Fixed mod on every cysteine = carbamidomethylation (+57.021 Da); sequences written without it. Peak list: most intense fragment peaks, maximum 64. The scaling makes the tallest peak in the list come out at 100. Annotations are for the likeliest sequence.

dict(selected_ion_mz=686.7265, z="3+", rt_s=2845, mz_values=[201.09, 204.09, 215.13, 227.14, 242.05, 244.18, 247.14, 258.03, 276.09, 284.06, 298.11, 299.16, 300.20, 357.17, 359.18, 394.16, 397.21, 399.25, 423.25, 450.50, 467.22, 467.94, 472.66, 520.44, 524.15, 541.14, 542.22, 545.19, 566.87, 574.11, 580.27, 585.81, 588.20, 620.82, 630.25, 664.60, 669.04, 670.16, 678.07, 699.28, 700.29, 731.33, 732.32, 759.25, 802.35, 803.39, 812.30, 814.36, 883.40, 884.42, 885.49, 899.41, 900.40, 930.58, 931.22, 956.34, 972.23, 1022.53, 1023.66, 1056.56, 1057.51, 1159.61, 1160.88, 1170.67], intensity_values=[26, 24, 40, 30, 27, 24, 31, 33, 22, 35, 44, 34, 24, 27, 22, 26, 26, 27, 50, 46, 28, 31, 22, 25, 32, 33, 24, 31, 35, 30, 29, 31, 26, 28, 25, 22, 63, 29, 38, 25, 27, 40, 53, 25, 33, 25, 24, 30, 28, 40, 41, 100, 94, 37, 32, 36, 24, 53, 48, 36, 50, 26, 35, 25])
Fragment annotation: 545.19: y5, 731.33: y6 +W, 802.35: y7 +A, 899.41: y8 +P, 394.16: y11(3+) +SGH, 930.58: y17(2+), 620.82: y17(3+), 1022.53: b10, 1159.61: b11 +H, 580.27: b11(2+), 664.60: b13(2+) +PA, 814.36: b15(2+) +WL
ID: VVPLREALSGHPAWLSGLR
Confidence in the match: 90%
Next best: n/a
PTMs: none
Elemental formula: C94H152N28O24
Theoretical neutral mass: 2057.1534 Da
Precursor error: +2.1 ppm
Matched intensity: 21%
Bonds covered: 8 of 18
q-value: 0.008
Protein match: Adenosine 5'-phosphosulfate reductase 1 (cysH, P94498)
Location: 126-144
Species: Bacillus subtilis
Measured neutral mass: 2057.158 Da
Residues the ladder does not order: P3-L8, S9-G10, S16-R19

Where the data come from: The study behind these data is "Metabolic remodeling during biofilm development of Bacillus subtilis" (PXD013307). The sample was sourced from Bacillus subtilis subsp. subtilis NCIB 3610 = ATCC 6051 = DSM 10. Sample conditions: strain: NCIB 3610; material: pellicle biofilm cells; time: 28 h. enzyme=trypsin. Ions fragmented via HCD. Low-resolution MS/MS; allow 0.5 m/z on fragment masses.